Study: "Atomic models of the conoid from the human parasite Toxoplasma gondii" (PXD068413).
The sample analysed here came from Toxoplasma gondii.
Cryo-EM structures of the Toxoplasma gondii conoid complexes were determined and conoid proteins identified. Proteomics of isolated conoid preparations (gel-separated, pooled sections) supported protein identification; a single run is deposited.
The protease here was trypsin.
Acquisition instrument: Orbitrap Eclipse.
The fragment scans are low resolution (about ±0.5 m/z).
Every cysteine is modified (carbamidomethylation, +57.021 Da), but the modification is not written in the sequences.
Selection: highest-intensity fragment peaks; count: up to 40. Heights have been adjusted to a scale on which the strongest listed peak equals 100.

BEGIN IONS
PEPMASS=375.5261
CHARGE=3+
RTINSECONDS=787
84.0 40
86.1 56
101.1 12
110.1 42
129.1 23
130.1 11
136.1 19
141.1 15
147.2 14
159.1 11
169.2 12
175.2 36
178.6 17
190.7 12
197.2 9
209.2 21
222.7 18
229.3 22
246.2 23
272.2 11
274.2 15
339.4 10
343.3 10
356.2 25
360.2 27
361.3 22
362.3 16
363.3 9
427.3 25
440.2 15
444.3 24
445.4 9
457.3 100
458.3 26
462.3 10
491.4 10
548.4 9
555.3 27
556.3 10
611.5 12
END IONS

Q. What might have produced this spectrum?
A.
#1 HAM(ox)AQIPANR (high)

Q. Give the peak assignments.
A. y1 = 175.2, y3 = 360.2, y4 = 457.3, y4 2+ = 229.3, b2 = 209.2, b3 = 356.2, b3 2+ = 178.6, b4 = 427.3, b5 = 555.3, y2-NH3 = 272.2, y4-NH3 = 440.2, immonium L/I = 86.1, immonium H = 110.1, y4 isotope = 458.3, b5 isotope = 556.3

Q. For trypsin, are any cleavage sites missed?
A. Zero.